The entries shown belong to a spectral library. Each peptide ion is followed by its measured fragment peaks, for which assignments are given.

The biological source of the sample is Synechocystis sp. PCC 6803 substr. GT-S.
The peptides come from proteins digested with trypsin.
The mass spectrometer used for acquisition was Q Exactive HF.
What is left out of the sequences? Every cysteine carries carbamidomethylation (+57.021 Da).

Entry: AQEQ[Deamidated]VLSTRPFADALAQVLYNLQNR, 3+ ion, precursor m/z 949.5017
ion at 807.409, 100 y6
ion at 920.494, 99 y7
ion at 1019.562, 53 y8
ion at 644.348, 42 y5
ion at 200.103, 41 b2
ion at 1147.617, 35 y9
ion at 1146.121, 32 y20²⁺+i
ion at 1218.661, 31 y10
ion at 758.378, 25 b14²⁺
ion at 1089.588, 24
ion at 1195.656, 22
ion at 1629.840, 21
ion at 1014.524, 21 b9
ion at 417.221, 21 y3
ion at 1699.859, 20 b16
ion at 1145.626, 18 y20²⁺
ion at 289.161, 17 y2
ion at 530.304, 17 y4
ion at 914.465, 17 b17²⁺
ion at 1324.196, 17 y23²⁺
ion at 557.263, 16 b5
ion at 965.005, 15
ion at 814.922, 15 b15²⁺
ion at 964.005, 14 b18²⁺
ion at 1259.669, 13 y22²⁺
ion at 670.341, 13 b6
ion at 1089.073, 13 y19²⁺
ion at 1515.755, 13 b14
ion at 850.443, 12 b16²⁺
ion at 809.407, 8
ion at 611.279, 7
ion at 1204.242, 7
ion at 814.415, 7
ion at 846.424, 7
ion at 1130.594, 7 y9-NH3
ion at 1137.609, 7
ion at 1045.542, 6
ion at 1700.890, 6
ion at 1143.583, 6
ion at 329.147, 6 b3
ion at 458.189, 6 b4
ion at 299.171, 6 int. AQV
ion at 1445.698, 6
ion at 1158.593, 6
ion at 801.426, 6
ion at 903.470, 6 y7-NH3
ion at 228.134, 5 int. QV
ion at 1117.537, 5
ion at 1444.734, 5
ion at 1013.544, 5
ion at 959.506, 5
ion at 1628.832, 5 b15
ion at 1370.695, 5
ion at 2490.266, 5
ion at 905.465, 5 b17-H2O²⁺
ion at 533.280, 5
ion at 1046.068, 5
ion at 749.378, 5 b14-H2O²⁺
ion at 1081.070, 5
ion at 841.941, 4
ion at 322.188, 4
ion at 1517.783, 4 y13
ion at 775.381, 4
ion at 669.365, 4
Assignment confidence: 98%

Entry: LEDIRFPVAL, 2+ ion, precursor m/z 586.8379
ion at 579.276, 100
ion at 86.097, 92 imm L/I
ion at 203.139, 37 y2
ion at 132.102, 30 y1
ion at 215.139, 27 a2
ion at 970.535, 26 b8
ion at 930.537, 25 y8
ion at 136.076, 19
ion at 243.134, 18 b2
ion at 774.415, 14 b6
ion at 1041.574, 13 b9
ion at 175.119, 13
ion at 574.287, 12
ion at 471.776, 12
ion at 696.346, 11
ion at 120.081, 11 imm F
ion at 436.238, 10 b7²⁺
ion at 1042.561, 9 y9-NH3
ion at 942.529, 9
ion at 941.445, 9
ion at 157.133, 9
ion at 102.055, 9 imm E
ion at 235.108, 8
ion at 480.213, 8
ion at 627.338, 8 b5
ion at 207.113, 8
ion at 815.511, 7 y7
ion at 1059.573, 7 y9
ion at 702.427, 7 y6
ion at 185.128, 6 y2-H2O
ion at 497.740, 6
ion at 358.161, 5 b3
ion at 187.071, 5
ion at 85.087, 5
ion at 197.128, 4 int. PV
ion at 84.045, 3 imm E-H2O
ion at 574.779, 3
ion at 201.123, 3
ion at 173.128, 3
ion at 506.749, 3
ion at 524.773, 3
ion at 613.378, 3
ion at 1012.483, 3
ion at 422.238, 3
ion at 101.071, 3
ion at 387.709, 3 b6²⁺
ion at 799.435, 3
ion at 84.081, 3
ion at 628.350, 3
ion at 471.232, 3
ion at 684.419, 2
ion at 169.134, 2 int. PV-CO
ion at 209.251, 2
ion at 426.730, 2
ion at 928.477, 2
ion at 745.429, 2
ion at 763.498, 2
ion at 399.260, 2 y4
ion at 870.417, 2
ion at 1059.803, 2
ion at 247.103, 2
ion at 728.405, 2
ion at 183.149, 2
ion at 133.060, 2
Assignment confidence: 99%